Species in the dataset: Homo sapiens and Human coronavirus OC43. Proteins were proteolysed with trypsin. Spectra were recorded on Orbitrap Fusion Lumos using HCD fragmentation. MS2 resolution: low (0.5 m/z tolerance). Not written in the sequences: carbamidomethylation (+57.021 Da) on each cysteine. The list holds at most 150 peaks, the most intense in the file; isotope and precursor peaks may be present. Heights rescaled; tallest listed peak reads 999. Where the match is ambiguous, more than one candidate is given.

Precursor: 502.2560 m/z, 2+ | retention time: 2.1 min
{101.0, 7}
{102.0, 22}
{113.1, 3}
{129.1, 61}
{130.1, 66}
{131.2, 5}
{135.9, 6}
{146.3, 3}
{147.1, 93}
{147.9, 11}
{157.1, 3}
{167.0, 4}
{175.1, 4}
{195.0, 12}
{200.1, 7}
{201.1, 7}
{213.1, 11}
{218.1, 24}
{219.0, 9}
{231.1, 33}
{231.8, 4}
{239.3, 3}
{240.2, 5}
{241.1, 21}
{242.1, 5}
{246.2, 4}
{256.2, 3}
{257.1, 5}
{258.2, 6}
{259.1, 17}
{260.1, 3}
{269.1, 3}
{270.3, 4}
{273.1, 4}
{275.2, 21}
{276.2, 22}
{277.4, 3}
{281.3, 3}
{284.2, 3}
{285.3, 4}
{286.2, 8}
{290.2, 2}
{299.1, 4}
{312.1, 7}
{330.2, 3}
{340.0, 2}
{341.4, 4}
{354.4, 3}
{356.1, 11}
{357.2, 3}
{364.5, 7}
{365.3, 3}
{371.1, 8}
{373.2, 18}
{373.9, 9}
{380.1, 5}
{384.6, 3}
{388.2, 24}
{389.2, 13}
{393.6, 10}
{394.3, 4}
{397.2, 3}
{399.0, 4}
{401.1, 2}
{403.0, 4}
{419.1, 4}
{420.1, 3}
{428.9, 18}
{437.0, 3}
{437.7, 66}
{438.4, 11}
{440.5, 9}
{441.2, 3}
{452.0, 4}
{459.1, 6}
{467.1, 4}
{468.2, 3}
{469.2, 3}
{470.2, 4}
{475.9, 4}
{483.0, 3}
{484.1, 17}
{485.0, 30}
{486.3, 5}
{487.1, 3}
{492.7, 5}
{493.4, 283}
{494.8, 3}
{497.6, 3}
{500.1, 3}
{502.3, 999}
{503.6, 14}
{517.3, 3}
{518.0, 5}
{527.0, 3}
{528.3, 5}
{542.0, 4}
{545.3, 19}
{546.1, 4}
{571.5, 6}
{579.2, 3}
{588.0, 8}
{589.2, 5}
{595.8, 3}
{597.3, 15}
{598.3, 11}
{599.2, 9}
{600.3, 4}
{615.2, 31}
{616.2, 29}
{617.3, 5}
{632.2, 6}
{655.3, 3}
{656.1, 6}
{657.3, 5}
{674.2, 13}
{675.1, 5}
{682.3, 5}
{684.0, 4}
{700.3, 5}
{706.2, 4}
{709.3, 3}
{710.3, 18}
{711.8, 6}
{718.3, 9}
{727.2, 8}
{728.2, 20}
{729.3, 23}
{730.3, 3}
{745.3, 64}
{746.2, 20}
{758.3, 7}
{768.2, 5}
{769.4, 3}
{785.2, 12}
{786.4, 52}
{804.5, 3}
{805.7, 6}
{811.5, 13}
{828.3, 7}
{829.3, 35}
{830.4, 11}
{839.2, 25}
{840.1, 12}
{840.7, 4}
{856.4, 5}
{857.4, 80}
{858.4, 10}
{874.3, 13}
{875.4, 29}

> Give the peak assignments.
ion	m/z
a1	102.0
y1-H2O	129.1
y1	147.1
a2	231.1
y2-H2O	258.2
y2	276.2
b3-H2O	312.1
y3-H2O	371.1
y3	389.2
y7^2	437.7
b4	459.1
precursor-H2O^2	493.4
y4	545.3
y4 M+1	546.1
b5-H2O	597.3
b5	615.2
y5	674.2
y5 M+1	675.1
b6-H2O	710.3
b6	728.2
y6	745.3
y6 M+1	746.2
a7	829.3
b7	857.4
b7 M+1	858.4

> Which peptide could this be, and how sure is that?
EEAERLEK
Assignment confidence: confident

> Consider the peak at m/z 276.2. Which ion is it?
At m/z 276.2: y2, corresponding to the last 2 residues (EK), charge 1+.

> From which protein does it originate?
Radixin (RDX, P35241, Homo sapiens), residues 384 to 391.

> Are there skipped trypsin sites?
1 skipped, after R5.

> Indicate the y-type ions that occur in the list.
y1, y2, y3, y4, y5, y6 and y7.